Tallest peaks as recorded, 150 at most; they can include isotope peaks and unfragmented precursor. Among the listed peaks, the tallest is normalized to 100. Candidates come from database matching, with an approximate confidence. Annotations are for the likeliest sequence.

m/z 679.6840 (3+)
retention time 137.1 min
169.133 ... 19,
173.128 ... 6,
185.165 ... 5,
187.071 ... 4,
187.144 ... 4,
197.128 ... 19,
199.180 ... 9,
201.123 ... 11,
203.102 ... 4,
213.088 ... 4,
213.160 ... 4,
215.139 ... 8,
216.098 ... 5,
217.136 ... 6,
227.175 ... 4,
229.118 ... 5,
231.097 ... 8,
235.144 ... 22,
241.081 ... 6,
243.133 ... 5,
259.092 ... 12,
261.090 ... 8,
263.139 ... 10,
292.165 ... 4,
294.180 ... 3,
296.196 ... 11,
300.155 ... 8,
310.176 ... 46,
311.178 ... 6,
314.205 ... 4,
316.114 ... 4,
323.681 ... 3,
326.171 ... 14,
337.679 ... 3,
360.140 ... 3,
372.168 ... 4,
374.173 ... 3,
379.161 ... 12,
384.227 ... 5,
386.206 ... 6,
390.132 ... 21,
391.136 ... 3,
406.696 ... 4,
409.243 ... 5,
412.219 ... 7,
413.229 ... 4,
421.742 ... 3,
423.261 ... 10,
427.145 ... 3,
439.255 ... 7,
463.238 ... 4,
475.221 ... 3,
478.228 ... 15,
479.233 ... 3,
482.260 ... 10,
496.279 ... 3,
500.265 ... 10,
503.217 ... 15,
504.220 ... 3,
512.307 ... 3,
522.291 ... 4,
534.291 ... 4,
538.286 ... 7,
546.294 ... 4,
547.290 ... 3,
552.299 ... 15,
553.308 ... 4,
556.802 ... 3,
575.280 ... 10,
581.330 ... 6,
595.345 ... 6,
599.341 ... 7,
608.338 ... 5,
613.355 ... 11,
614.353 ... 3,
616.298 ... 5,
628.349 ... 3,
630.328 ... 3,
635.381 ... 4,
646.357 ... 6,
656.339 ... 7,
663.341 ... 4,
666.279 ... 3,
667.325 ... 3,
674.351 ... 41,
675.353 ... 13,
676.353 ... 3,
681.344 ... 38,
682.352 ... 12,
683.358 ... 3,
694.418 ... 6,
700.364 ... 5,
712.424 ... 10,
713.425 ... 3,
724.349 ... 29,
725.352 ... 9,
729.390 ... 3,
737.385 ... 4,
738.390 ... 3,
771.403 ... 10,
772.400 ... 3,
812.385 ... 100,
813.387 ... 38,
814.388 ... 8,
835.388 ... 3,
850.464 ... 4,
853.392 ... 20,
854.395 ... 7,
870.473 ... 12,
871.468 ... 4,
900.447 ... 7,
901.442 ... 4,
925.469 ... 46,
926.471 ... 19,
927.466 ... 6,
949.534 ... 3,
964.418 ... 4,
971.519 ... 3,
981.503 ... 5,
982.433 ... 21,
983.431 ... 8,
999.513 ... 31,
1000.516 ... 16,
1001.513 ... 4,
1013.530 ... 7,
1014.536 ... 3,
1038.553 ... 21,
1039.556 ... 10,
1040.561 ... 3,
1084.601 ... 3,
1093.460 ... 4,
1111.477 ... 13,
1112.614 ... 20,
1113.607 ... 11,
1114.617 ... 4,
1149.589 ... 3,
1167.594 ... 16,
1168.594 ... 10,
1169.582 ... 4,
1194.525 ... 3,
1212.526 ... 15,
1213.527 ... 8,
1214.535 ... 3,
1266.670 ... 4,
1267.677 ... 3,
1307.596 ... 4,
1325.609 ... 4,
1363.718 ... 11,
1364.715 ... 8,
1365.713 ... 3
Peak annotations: y2 = 310.176, y6 = 724.349, y8 = 982.433, y7 = 853.392, y10 = 1212.526, y9 = 1111.477, b6 = 613.355, b2 = 201.123, b3-H2O = 296.196, b7 = 712.424, y15³⁺ = 575.280, y6 M+1 = 725.352, y8 M+1 = 983.431, VEA internal = 300.155, y10 M+1 = 1213.527, y4 = 538.286, y7 M+1 = 854.395, a2 = 173.128, b6-H2O = 595.345, b7-H2O = 694.418, y2 M+1 = 311.178, y3 = 409.243, EEG internal = 316.114, y11 = 1325.609, y9-H2O = 1093.460, b3 = 314.205, y8-H2O = 964.418, y2-H2O = 292.165, y11-H2O = 1307.596, y7-H2O = 835.388, y10-H2O = 1194.525, TEE internal = 360.140, y10 M+2 = 1214.535, b6 M+1 = 614.353, y5 = 667.325, b7 M+1 = 713.425
Candidate: LSLVEAVLTEEEGEEVYK (confidence 0.99)
Modifications: none | Calculated monoisotopic mass: 2036.0201 Da | Precursor error: +4.9 ppm | Matched intensity: 24% | Backbone bonds with an ion: 13 of 17 | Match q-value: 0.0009 | Measured neutral mass: 2036.030 Da | Residues the ladder does not order: L1-S2, V4-A6, Y17-K18

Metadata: Material from Aquifex aeolicus was analysed. Conditions of this sample: strain: VF5; material: cells; medium: SME mineral medium with H2/CO2 and thiosulfate; time: late exponential phase; extract: soluble fraction. Peptides were produced with trypsin as the protease. The mass spectrometer used was Q Exactive, with HCD as the fragmentation method.